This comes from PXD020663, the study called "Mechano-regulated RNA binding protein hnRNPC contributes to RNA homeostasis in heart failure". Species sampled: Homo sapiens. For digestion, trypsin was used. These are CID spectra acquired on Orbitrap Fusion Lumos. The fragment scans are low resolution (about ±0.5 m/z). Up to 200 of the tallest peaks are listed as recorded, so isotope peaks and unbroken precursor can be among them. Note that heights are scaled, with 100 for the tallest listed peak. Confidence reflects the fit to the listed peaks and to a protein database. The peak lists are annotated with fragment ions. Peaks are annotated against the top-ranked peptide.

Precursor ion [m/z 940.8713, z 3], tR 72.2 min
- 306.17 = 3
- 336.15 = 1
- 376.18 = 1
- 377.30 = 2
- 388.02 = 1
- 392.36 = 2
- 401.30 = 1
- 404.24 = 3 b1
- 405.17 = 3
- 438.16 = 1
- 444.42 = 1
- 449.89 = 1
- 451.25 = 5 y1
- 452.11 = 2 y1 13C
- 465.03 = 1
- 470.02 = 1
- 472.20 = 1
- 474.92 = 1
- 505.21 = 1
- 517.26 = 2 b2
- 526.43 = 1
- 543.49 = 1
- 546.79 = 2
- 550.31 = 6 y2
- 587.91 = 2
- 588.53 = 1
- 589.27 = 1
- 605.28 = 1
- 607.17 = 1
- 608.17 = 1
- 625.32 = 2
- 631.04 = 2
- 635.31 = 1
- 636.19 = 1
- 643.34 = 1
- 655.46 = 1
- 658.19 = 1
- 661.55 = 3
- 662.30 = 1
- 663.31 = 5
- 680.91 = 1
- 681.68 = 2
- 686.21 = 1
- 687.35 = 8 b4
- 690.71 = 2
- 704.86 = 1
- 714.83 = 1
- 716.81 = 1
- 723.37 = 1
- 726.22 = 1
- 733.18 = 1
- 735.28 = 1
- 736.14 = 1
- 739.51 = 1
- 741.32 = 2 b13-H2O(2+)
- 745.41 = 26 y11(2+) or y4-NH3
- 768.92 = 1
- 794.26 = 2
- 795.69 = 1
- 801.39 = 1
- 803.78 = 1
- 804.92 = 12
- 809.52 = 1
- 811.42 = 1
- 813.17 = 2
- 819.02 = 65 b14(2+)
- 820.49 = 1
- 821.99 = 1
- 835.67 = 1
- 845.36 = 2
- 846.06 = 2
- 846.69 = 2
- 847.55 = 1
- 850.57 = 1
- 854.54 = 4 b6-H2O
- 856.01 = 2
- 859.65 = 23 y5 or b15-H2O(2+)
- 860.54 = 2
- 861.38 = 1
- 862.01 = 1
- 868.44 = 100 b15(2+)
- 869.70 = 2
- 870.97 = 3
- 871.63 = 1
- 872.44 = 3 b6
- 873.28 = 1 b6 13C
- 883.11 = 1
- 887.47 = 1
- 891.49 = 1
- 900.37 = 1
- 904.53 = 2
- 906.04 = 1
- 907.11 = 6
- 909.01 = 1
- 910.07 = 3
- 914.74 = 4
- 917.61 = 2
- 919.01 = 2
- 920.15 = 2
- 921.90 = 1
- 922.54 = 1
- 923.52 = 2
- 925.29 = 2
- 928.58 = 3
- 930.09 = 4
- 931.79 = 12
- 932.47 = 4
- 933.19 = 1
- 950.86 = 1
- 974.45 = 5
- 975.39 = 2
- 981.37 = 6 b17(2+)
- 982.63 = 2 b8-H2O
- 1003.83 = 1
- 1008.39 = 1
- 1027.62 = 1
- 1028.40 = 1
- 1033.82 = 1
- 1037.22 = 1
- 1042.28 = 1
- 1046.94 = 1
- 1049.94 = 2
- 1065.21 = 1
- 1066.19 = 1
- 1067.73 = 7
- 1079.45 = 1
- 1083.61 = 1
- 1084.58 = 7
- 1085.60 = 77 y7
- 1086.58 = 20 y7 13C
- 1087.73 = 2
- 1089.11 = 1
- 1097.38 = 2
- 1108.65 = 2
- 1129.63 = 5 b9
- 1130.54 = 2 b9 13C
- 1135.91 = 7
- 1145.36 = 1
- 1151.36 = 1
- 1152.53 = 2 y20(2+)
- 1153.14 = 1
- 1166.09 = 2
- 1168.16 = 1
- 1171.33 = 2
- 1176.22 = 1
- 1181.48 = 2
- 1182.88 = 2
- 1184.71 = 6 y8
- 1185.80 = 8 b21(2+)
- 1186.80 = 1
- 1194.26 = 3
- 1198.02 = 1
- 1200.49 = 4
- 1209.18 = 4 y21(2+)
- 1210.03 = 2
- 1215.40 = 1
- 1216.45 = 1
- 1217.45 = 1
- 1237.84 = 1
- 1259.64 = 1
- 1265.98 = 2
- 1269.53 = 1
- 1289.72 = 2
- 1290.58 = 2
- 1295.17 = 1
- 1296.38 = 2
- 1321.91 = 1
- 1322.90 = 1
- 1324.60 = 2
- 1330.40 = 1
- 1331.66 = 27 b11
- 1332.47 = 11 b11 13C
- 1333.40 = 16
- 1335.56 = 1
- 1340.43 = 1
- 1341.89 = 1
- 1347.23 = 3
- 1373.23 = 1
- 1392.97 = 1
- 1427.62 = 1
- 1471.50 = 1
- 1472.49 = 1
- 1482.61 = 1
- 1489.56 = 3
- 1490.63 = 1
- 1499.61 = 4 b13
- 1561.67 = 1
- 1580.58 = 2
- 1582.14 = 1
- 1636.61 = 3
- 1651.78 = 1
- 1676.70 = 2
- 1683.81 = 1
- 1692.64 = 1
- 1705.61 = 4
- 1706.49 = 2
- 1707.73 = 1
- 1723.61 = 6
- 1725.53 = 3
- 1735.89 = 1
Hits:
1. [TMTpro]-VLAVNAAGESDPAHVPEPVLVK[TMTpro], confident
Modified residues: a TMTpro tag on the N-terminus and a TMTpro tag on K22; Chemical formula: C115[13C]14H212N28[15N]4O37; Mass error: -4.3 ppm; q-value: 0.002; Organism: Homo sapiens; Residues whose order the peaks leave open: A3-V4, N5-A6, A7-E9, S10-D11, P12-A13, P16-E17, P18-L20